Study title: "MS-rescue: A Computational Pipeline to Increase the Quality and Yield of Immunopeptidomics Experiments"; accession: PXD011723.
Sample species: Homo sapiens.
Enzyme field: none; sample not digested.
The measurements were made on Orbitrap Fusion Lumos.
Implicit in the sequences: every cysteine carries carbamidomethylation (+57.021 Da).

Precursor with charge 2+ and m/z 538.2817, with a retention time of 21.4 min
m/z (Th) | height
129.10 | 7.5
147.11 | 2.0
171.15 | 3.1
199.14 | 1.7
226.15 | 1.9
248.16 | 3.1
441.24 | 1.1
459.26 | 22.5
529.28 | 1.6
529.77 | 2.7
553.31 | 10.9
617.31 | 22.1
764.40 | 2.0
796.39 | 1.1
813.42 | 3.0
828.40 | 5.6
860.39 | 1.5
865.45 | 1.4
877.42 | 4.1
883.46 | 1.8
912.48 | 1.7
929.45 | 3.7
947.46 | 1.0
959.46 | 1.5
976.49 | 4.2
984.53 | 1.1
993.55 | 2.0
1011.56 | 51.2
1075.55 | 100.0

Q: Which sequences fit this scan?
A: VVM(+15.99)RDPNTK - 0.99

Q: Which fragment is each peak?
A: 1075.55 is precursor | 459.26 is y4 | 617.31 is b5 | 553.31 is b5-64 | 129.10 is y1-18 | 828.40 is b7 | 976.49 is y8 | 877.42 is y7 | 929.45 is b8 | 171.15 is a2 | 248.16 is y2 | 813.42 is y7-64 | 529.77 is precursor-17(2+) | 147.11 is y1 | 764.40 is b7-64 | 199.14 is b2 | 912.48 is y8-64 | 529.28 is precursor-18(2+) | 959.46 is y8-17 | 860.39 is y7-17 | 865.45 is b8-64 | 441.24 is y4-18

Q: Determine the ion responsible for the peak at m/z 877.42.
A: At m/z 877.42: y7, corresponding to the last 7 residues (MRDPNTK), charge 1+.

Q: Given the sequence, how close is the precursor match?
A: Compared with the calculated m/z (538.2819), the error amounts to -0.3 ppm.

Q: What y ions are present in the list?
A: y1, y2, y4, y7 and y8.

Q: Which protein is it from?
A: Heterogeneous nuclear ribonucleoprotein A1 (HNRNPA1, P09651), residues 44 to 52; number of other genes with the same peptide: 2.